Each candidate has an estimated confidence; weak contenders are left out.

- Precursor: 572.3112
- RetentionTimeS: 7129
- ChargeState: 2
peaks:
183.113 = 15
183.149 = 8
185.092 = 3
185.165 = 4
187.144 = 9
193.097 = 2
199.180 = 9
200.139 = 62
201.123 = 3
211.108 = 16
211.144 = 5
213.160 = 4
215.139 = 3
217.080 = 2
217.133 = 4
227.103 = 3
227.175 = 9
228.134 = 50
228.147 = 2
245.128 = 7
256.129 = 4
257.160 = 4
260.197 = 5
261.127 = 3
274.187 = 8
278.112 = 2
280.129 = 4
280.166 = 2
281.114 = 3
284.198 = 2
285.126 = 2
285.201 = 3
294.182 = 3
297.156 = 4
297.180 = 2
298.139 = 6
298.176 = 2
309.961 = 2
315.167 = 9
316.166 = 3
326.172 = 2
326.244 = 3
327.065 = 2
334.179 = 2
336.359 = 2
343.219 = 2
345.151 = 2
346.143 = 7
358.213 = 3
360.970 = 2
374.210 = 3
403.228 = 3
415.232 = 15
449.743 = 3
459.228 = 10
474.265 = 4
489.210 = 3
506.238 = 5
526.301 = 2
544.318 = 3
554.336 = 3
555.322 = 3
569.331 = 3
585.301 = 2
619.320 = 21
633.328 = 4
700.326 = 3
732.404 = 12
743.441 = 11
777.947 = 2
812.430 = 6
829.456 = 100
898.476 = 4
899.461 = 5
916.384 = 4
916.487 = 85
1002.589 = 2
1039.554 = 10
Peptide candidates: {"NLSPLLW(+15.99)ER": 0.70, "other": 0.30}
Precursor neutral mass: 1142.608 Da
Assignments:
y6	829.456
y7	916.487
a2	200.139
b2	228.134
y4	619.320
b2-NH3	211.108
int. LS-H2O	183.113
y6^2	415.232
y5	732.404
int. LL-CO	199.180
b3	315.167
int. LL	227.175
int. PL-CO	183.149
y6-NH3	812.430
b3-NH3	298.139
int. PL	211.144
y3	506.238
y7-NH3	899.461
b3-H2O	297.156
y7-H2O	898.476
y7-H2O^2	449.743
int. LS	201.123
int. LW(+15.99)	316.166
int. SP	185.092
y3-NH3	489.210
int. PLLW(+15.99)	526.301
int. LSP-H2O	280.166
int. LSP	298.176

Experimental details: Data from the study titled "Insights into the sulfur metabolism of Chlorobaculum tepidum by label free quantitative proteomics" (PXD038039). The sample was sourced from Chlorobaculum tepidum TLS. Recorded for this sample: material: whole cell lysate; time: 40 hours post incubation. For digestion, trypsin was used. Fragmentation method: HCD.